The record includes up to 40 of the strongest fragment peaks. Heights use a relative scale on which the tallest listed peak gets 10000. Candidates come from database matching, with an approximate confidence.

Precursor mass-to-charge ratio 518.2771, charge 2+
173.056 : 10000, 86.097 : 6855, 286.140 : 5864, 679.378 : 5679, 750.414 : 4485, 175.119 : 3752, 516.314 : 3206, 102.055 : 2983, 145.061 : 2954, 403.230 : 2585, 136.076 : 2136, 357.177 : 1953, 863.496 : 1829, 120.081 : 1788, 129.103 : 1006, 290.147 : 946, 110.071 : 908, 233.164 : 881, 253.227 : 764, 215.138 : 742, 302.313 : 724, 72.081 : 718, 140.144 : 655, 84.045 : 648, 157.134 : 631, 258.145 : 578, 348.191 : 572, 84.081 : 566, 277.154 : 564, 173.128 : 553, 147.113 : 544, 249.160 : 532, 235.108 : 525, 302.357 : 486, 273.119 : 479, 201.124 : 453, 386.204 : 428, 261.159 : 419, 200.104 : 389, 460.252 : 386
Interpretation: [+43.0058]-ELAYLIDR
Conf.: 90%
Molecular formula: C46H74N12O15 | Theoretical neutral mass: 1034.5397 Da | Precursor mass error: -0.0 ppm | Matched intensity: 83% | Bond coverage: 7 of 7 | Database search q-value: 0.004
Explained peaks: 84.045 is Imm-E-H2O, 86.097 is Imm-L/I, 102.055 is Imm-E, 136.076 is Imm-Y, 145.061 is a1, 173.056 is b1, 175.119 is y1, 235.108 is int(AY), 249.160 is int(YL-CO), 258.145 is a2, 273.119 is y2-NH3, 277.154 is int(YL), 286.140 is b2, 290.147 is y2, 348.191 is int(LAY), 357.177 is b3, 386.204 is y3-NH3, 403.230 is y3, 516.314 is y4, 679.378 is y5, 750.414 is y6, 863.496 is y7

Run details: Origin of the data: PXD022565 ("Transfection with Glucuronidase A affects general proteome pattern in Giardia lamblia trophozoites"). Taxonomy: Giardia duodenalis assemblage B. Experimental condition: strain: WBC6; material: trophozoites; genotype: wild type (untransfected); medium: modified TYI-S-33. Digestion protease: trypsin. Instrument = Q Exactive HF; fragmentation = HCD.